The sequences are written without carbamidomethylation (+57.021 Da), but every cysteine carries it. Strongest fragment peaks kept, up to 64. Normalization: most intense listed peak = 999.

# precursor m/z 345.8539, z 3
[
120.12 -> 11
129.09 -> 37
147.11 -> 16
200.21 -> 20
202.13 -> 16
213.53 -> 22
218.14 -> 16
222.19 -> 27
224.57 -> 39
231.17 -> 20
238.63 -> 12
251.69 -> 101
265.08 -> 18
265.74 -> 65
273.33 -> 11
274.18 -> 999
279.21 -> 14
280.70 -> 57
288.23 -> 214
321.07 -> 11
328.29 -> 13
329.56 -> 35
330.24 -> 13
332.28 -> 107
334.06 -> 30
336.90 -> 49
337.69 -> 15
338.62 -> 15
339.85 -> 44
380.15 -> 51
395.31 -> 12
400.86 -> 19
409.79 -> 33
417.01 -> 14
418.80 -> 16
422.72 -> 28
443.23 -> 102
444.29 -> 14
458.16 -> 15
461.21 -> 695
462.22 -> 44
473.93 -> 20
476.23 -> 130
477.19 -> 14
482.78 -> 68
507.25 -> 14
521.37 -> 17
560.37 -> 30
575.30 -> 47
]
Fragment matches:
129.09,y1-H2O
222.19,y4-H2O++
231.17,y4++
280.70,y5++
288.23,b5++
332.28,y3
443.23,y4-H2O
444.29,y4-H2O M+1
461.21,y4
462.22,y4 M+1
476.23,b4
477.19,b4 M+1
482.78,y8++
560.37,y5
575.30,b5
Possible identities:
1. AKEFVENAK	0.99
Modified residues: none | Calculated mass: 1034.5397 Da | Precursor error: +0.2 ppm | Share of listed intensity explained: 47% | Bond coverage: 4 of 8 | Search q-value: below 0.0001 | Source protein: UPF0337 protein SAV0840 (SAV0840, Q99VG5) | Species: Staphylococcus aureus

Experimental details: Sample: Staphylococcus aureus subsp. aureus str. Newman. Protease for the digest: trypsin. Fragmentation technique: CID. MS2 resolution: low (0.5 m/z tolerance).